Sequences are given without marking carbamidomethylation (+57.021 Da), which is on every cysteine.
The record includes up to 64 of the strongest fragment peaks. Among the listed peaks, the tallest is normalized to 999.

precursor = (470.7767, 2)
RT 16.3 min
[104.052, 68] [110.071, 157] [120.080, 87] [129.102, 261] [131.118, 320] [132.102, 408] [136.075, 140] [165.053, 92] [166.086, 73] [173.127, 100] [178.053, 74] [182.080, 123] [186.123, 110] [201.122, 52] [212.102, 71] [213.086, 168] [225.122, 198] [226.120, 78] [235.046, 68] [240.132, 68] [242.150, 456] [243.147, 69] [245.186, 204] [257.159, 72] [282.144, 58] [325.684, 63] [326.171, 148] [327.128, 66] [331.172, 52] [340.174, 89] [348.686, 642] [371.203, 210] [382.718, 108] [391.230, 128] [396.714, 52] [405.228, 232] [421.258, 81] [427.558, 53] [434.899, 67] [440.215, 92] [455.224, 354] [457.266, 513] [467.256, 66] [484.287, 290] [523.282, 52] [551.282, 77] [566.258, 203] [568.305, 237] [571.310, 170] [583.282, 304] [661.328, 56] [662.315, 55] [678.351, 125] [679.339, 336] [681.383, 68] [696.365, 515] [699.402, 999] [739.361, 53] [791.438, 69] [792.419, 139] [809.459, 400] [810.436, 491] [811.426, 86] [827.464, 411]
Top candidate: IQKNPDLL
Chance of being right: 0.99
PTMs: none; Elemental formula: C42H73N11O13; Theoretical neutral mass: 939.5389 Da; Precursor mass error: -0.1 ppm; Explained intensity: 69%; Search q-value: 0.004; From protein: Protein Flattop (CFAP126, Q5VTH2); Precursor neutral mass: 939.539 Da; Order not fixed by the main ion series: P5-D6
Annotated peaks:
132.102  y1
212.102  NP internal
213.086  PD internal
225.122  b2-NH3
242.150  b2
243.147  KN internal
245.186  y2
257.159  QK internal
326.171  PDL internal
327.128  NPD internal
340.174  b6-NH3++
348.686  b6++
371.203  QKN internal
396.714  b7-NH3++
405.228  b7++
440.215  NPDL internal
455.224  KNPD internal
457.266  y4
467.256  b4-NH3
484.287  b4
571.310  y5
678.351  b6-H2O
679.339  b6-NH3
696.365  b6
699.402  y6
791.438  b7-H2O
792.419  b7-NH3
809.459  b7
810.436  y7-NH3
827.464  y7

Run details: Species of origin: Homo sapiens. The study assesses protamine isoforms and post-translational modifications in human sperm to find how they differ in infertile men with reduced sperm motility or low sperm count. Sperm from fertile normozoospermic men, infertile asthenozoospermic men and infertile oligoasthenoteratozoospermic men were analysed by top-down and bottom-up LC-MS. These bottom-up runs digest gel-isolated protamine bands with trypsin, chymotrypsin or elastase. Recorded for this sample: material: sperm; extract: acid-extracted protamines, gel bands of protamine 1 and 2. Protein digestion was performed with chymotrypsin. Run on Orbitrap Fusion Lumos.